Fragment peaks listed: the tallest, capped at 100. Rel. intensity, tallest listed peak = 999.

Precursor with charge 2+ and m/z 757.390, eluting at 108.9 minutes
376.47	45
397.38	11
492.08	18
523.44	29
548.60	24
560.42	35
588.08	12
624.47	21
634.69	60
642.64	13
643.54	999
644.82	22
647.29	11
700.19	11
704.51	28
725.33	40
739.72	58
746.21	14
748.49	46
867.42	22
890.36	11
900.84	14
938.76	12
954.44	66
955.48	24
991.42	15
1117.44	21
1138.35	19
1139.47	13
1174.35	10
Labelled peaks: y9 2+ at 643.54 | y6 at 954.44 | prec-H2O 2+ at 748.49 | y1 at 376.47 | b5 at 560.42 | y2 at 523.44 | y6 isotope at 955.48 | y5 at 867.42 | y7 at 1117.44 | y3 at 624.47 | b9 at 991.42 | b6 at 647.29
Candidate: DIPAYSQDTFK[+229.1629]
Confidence: high, 99%
Mods: a TMT 6/10/11-plex tag on K11 | Molecular formula: C66[13C]4H105N14[15N]O22 | Intensity explained: 77% | Backbone bonds with an ion: 7 of 10 | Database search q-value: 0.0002 | Neutral mass: 1512.765 Da | Stretches of unproven order: D1-I2, P3-A4, Q7-D8

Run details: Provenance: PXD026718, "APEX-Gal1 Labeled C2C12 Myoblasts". Material from Mus musculus was analysed. Lysate methanol-precipitated, dissolved in urea, reduced with TCEP, alkylated with iodoacetamide, biotinylated proteins enriched on streptavidin beads, trypsin digested, TMT labeled and pooled; EASY PepMap RSLC C18 nanoLC on Orbitrap Fusion Tribrid. Experimental condition: strain: C2C12; material: myoblast cells; treatment: APEX-galectin-1 proximity labeling; extract: streptavidin enrichment of biotinylated proteins. For digestion, trypsin was used. Instrument = Orbitrap Fusion; fragmentation = CID. Fragments were measured at unit resolution, so match them within 0.5 m/z.